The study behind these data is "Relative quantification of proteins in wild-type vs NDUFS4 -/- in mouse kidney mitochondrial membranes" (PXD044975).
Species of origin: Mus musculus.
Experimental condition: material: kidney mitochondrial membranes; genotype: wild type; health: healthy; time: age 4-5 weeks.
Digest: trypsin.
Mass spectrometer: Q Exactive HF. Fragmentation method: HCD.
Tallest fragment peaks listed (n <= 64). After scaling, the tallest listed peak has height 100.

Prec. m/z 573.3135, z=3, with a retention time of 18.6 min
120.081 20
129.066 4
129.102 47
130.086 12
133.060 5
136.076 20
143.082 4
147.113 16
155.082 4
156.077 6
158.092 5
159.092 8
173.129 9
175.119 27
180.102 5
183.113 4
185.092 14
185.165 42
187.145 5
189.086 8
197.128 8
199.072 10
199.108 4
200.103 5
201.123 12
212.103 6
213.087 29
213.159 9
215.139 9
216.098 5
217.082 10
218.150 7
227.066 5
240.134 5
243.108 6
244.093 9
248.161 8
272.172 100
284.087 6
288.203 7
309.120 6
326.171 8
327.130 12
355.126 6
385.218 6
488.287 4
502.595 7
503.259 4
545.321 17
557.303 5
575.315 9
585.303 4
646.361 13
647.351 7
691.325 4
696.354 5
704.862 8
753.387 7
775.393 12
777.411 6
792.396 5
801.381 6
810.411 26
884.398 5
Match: VLPDINQKPQAEHTK
Confidence in the match: high, 99%
Modified residues: none; Chemical formula: C75H124N22O24; Monoisotopic mass: 1716.9159 Da; Error: +1.6 ppm; Matched intensity: 31%; Backbone bonds with an ion: 8 of 14; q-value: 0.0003; Protein: Solute carrier family 12 member 3 (Slc12a3, P59158); Observed mass: 1716.919 Da; Cleavage: one end was not made by the enzyme
Ion assignments: y1-H2O 129.102; a2 185.165; y7 810.411; y1 147.113; y1-NH3 130.086; b2 213.159; internal LPD 326.171; y12++ 704.862; y2 248.161; y13+++ 502.595; y11++ 647.351; y13++ 753.387; b14-H2O++ 777.411; y3 385.218; y7-H2O 792.396; y12-NH3++ 696.354; y5 585.303